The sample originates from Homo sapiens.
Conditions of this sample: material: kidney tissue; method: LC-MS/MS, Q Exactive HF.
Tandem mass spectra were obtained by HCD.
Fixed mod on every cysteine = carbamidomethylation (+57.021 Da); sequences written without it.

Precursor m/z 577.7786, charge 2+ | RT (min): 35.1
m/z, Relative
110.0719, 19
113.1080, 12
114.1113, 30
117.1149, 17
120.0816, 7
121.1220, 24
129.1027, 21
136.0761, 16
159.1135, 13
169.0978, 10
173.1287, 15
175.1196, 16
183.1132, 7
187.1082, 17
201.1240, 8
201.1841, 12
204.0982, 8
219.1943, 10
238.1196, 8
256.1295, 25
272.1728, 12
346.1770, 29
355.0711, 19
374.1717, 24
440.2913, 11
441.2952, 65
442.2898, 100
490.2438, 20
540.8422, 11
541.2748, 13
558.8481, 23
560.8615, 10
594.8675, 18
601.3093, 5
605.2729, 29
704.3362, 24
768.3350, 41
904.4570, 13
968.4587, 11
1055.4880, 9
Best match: VSSLYDAM[Oxidation]PR, probability 99%
Modified residues: oxidation on M8 | Matched intensity: 34% | Bonds covered: 7 of 9 | Protein match: Plectin (PLEC, Q15149)
Ion assignments:
  768.34 y6+
  605.27 y5+
  256.13 b3-H2O+
  704.34 y6-CH4SO+
  490.24 y4+
  187.11 b2+
  175.12 y1+
  136.08 immonium Y
  904.46 y8-CH4SO+
  159.11 a2+
  541.27 y5-CH4SO+
  272.17 y2+
  968.46 y8+
  169.10 b2-H2O+
  1055.49 y9+